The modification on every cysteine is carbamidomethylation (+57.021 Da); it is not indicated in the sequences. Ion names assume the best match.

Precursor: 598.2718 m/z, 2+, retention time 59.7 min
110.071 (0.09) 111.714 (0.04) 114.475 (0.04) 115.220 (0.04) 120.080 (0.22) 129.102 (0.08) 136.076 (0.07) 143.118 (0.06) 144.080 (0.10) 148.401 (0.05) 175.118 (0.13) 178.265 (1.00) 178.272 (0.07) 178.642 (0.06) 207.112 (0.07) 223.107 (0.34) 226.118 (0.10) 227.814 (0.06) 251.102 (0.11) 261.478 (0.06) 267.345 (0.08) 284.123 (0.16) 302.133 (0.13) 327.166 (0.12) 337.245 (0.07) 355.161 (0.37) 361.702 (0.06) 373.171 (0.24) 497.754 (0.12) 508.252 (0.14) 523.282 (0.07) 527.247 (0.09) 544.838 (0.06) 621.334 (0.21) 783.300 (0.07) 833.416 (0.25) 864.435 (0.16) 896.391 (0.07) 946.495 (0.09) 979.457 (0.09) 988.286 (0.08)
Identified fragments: 120.080 is immonium F, 175.118 is y1, 508.252 is y4, 621.334 is y5, 864.435 is y7, 979.457 is y8
Sequences that fit:
1) TDDGWIFGER [99%]
Elemental formula: C53H74N14O18 | Calculated monoisotopic mass: 1194.5306 Da | Matched intensity: 17% | Bonds covered: 5 of 9 | Precursor neutral mass: 1194.529 Da
Apparently also in the isolation window: SYLYFTQFK (2+), giving 251.102 is b2, 523.282 is y4, 527.247 is b4, 833.416 is y6, 946.495 is y7

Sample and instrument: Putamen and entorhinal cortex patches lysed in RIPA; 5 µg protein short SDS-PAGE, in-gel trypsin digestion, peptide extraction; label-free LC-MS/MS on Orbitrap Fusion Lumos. Sample details: organism: Papio (baboon). The proteins were cleaved with trypsin. Spectra were recorded on Orbitrap Fusion Lumos using HCD fragmentation.